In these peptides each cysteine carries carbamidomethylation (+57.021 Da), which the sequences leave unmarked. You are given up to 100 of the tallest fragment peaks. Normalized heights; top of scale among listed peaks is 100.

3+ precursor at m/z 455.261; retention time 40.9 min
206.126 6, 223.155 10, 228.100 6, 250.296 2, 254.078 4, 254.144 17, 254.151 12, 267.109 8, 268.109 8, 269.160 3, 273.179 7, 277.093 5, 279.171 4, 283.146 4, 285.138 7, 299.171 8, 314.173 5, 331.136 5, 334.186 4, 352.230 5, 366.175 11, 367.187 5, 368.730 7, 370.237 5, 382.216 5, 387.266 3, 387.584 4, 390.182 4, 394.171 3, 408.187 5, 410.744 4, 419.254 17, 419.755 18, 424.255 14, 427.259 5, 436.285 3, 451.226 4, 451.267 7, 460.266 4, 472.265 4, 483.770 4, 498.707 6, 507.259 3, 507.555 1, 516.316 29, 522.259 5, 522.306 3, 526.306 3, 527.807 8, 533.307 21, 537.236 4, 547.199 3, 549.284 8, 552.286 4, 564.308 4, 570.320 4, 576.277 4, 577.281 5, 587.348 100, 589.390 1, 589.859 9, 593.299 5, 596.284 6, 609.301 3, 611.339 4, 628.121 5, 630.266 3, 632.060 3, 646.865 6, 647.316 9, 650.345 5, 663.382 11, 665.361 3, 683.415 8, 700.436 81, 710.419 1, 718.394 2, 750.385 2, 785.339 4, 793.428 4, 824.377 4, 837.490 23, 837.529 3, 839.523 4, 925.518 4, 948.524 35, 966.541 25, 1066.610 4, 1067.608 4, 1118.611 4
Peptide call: ANLVEHIAELVR
How sure: secure
Modified residues: none | Monoisotopic mass: 1362.7619 Da | Intensity explained: 56% | Bond coverage: 9 of 11 | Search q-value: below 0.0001 | From protein: DNA gyrase subunit A (gyrA, A0A0H3C8L4) | Protein positions: 279-290 | Stretches of unproven order: L10-R12
Interpreted peaks:
267.11 int. EH
299.17 b3
314.17 int. IAE
366.18 int. VEH
387.27 y3
410.74 y7-NH3++
419.25 y7++
419.76 y7++ iso1
483.77 y8++
516.32 y4
533.31 y9++
570.32 y5-NH3
587.35 y5
589.86 y10++
646.87 y11++
647.32 b6-NH3
683.42 y6-NH3
700.44 y6
837.49 y7
948.52 y8-H2O
966.54 y8

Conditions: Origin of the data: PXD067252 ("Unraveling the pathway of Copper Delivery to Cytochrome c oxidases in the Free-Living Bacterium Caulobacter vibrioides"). Biological source: Caulobacter vibrioides NA1000. Sample details: strain: NA1000; material: whole cells. Digestion of the proteins employed trypsin. Spectra were acquired on timsTOF Pro.